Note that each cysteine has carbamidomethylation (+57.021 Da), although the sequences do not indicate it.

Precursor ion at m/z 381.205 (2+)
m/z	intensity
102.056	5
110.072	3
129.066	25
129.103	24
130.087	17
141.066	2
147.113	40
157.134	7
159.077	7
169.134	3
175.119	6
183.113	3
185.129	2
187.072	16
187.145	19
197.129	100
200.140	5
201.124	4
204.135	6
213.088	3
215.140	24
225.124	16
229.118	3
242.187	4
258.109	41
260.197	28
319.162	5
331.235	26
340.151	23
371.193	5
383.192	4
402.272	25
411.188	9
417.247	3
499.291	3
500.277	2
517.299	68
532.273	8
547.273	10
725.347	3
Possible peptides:
* TLDIDGK, moderate
* TLLDDGK, very weak
The fragments do not clearly separate these candidates.
Precursor neutral mass: 760.395 Da
Fragment matches under the best match: y1-H2O (129.103), y1-NH3 (130.087), y1 (147.113), a2 (187.145), b2-H2O (197.129), y2 (204.135), b2 (215.140), y3 (319.162), y5 (547.273)

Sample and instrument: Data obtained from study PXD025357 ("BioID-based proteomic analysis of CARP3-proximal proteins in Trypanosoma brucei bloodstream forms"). The biological source of the sample is Trypanosoma brucei. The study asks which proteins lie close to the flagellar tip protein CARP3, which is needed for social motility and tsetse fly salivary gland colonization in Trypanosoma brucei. Proteins were digested with trypsin. Which instrument? Q Exactive. The software merged each recognised isotope cluster into one peak at charge 1.